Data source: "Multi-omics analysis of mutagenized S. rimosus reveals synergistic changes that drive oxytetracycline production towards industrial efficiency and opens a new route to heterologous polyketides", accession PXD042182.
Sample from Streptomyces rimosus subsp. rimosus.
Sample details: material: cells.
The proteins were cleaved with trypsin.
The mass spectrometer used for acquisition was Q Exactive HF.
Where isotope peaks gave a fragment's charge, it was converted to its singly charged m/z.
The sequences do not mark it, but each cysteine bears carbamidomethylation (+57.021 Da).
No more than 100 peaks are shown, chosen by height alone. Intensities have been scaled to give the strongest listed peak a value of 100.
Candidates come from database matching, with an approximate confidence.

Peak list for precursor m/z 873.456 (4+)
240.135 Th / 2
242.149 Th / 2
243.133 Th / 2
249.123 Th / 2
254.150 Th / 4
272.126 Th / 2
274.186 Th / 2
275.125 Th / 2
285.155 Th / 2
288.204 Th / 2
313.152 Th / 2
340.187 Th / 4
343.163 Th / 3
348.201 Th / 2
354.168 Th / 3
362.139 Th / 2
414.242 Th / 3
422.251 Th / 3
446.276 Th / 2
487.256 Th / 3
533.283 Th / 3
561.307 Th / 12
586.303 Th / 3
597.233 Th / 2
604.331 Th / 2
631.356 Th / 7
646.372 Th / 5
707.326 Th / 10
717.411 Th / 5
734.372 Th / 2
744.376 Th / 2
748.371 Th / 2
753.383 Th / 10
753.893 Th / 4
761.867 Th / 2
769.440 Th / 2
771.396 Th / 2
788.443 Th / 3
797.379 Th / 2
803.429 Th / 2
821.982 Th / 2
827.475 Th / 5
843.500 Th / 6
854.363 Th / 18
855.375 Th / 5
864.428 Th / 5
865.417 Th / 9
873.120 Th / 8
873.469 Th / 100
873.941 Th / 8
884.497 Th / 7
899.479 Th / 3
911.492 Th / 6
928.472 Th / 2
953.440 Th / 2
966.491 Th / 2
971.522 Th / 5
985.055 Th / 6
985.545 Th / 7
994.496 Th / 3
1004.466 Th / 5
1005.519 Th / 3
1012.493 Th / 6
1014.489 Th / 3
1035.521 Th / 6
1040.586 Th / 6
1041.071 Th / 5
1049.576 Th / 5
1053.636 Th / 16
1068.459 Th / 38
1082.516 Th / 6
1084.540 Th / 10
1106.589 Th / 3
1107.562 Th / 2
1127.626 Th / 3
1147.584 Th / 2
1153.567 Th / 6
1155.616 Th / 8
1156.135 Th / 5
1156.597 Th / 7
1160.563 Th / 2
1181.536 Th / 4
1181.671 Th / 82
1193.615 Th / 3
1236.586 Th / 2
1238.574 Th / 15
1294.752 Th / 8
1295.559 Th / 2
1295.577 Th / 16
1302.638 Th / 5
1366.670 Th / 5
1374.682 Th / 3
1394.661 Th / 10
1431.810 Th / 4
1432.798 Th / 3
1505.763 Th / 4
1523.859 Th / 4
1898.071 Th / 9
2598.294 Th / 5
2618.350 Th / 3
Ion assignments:
446.276 → y4
631.356 → y6
827.475 → y8
414.242 → y8++
884.497 → y9
971.522 → y10
1181.671 → y12
1294.752 → y13
1431.810 → y14
1898.071 → y19
985.055 → y20++
275.125 → b2
707.326 → b6
354.168 → b6++
854.363 → b7
953.440 → b8
1068.459 → b9
1181.536 → b10
1238.574 → b11
1295.577 → b12
1394.661 → b13
761.867 → b14++
797.379 → b15++
1040.586 → y21-NH3++
1004.466 → b9-CH4SO
254.150 → GPV internal
285.155 → GVQ internal
343.163 → DLGG internal
348.201 → PLH internal
362.139 → M[Oxidation]VD internal
Interpretation: HHDLGFM[Oxidation]VDLGGVQAAANPLHIPLSGPVANAVTR
Confidence: 99%
PTMs: oxidation on M7
Chemical formula: C154H244N46O45S
Explained intensity: 42%
From protein: NADH dehydrogenase (ndh, A0ABY3YU93)
Protein positions: 356-389
Order not shown by the fragments: D3-F6, A16-L20, P23-L24, P27-V28, A29-N30, A31-R34